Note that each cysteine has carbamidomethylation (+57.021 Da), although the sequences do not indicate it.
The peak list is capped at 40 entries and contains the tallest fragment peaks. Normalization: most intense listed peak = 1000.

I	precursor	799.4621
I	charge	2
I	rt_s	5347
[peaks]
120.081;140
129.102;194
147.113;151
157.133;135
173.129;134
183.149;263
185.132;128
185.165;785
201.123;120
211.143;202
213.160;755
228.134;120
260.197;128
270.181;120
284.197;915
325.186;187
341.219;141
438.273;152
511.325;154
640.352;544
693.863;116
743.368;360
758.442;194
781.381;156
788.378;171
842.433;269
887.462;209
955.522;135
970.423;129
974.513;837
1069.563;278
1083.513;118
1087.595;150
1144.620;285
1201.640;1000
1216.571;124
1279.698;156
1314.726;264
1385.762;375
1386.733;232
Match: VIALGGISEANLAEIK (prob. 0.99)
PTMs: none
Molecular formula: C71H124N18O23
Calculated mass: 1596.9087 Da
Error: +0.6 ppm
Share of listed intensity explained: 61%
Bonds covered: 9 of 15
Stretches of unproven order: V1-I2, S8-E9, A10-E14
Annotated peaks: 1201.640 y12+ | 284.197 b3+ | 974.513 y9+ | 185.165 a2+ | 213.160 b2+ | 1385.762 y14+ | 1144.620 y11+ | 1314.726 y13+ | 758.442 y7+ | 129.102 y1-H2O+ | 511.325 b6+ | 147.113 y1+ | 1087.595 y10+ | 341.219 internal LGGI | 173.129 internal IS-CO | 260.197 y2+ | 201.123 internal IS | 228.134 internal NL

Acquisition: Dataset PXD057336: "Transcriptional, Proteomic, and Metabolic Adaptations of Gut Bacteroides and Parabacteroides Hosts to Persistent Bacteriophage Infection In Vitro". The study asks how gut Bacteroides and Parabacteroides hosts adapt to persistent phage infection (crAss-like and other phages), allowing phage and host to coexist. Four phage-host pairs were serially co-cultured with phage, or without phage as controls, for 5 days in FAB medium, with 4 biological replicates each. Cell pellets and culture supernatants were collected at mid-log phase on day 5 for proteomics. Cleaved with trypsin. Instrument: Orbitrap Exploris 480 (fragmentation by HCD).